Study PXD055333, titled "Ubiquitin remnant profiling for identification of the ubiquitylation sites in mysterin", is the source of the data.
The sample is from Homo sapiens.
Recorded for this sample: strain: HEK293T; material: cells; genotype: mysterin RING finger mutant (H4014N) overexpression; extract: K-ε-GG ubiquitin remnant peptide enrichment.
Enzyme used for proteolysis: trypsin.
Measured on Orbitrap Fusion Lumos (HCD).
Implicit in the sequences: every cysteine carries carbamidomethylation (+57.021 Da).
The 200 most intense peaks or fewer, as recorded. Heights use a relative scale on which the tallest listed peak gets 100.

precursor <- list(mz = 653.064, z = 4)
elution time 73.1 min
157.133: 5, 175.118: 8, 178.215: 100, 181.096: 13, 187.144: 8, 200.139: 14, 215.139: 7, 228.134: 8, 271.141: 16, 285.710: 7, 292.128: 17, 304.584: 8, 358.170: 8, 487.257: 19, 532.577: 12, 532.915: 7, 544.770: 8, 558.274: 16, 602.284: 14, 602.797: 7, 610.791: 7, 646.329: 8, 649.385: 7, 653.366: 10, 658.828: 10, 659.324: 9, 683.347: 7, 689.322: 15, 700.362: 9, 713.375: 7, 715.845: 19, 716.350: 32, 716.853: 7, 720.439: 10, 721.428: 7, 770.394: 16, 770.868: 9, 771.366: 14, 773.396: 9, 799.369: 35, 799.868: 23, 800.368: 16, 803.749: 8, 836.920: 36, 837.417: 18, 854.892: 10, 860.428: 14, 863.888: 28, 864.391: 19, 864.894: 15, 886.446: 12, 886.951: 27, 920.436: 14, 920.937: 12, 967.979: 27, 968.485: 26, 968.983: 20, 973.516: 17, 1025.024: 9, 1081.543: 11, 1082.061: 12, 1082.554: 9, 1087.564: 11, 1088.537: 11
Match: EK(gg)AVPMIEGYMFEEHEMIRR
Confidence: 90%
Other candidates: none found
Mods: a diglycine remnant of ubiquitin on K2
Elemental formula: C113H177N31O34S3
Bonds covered: 6 of 19
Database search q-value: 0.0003
Organism: Homo sapiens
Assigned peaks: 175.118 [y1], 689.322 [y10 2+], 770.868 [y11 2+], 799.369 [y12 2+], 863.888 [y13 2+], 920.436 [y14 2+], 770.394 [b6], 1081.543 [y8-H2O], 854.892 [y13-H2O 2+], 771.366 [y11 2+ 13C], 799.868 [y12 2+ 13C], 800.368 [y12 2+ 13C2], 864.391 [y13 2+ 13C], 864.894 [y13 2+ 13C2], 920.937 [y14 2+ 13C], 1082.554 [y8-H2O 13C]